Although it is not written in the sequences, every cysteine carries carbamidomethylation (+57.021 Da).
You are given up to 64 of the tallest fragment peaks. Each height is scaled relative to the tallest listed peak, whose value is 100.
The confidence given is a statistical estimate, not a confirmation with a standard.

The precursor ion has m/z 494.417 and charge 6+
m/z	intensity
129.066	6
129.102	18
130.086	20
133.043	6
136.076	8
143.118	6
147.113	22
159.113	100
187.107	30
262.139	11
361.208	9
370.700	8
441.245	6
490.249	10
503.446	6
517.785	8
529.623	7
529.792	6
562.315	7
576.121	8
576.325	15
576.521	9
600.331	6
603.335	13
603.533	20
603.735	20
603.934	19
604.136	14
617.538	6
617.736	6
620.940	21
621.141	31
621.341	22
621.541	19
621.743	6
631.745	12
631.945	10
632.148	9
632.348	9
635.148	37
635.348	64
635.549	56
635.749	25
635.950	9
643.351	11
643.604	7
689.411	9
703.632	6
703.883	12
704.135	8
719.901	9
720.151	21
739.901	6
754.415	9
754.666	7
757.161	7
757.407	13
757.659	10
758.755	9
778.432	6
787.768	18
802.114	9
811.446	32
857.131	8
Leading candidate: GADVNRMTALGDHTPLSLACAGGHVDVVK [0.60]
Observed mass: 2960.458 Da
Explained peaks:
mz,ion
147.113,y1
130.086,y1-NH3
129.102,y1-H2O
133.043,imm(C(cam))
441.245,y9^2
129.066,b2

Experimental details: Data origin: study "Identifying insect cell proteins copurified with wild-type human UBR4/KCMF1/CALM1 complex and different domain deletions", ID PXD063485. Origin (species): Trichoplusia ni. Proteolytic enzyme: trypsin. Instrument = Orbitrap Exploris 480; fragmentation = HCD.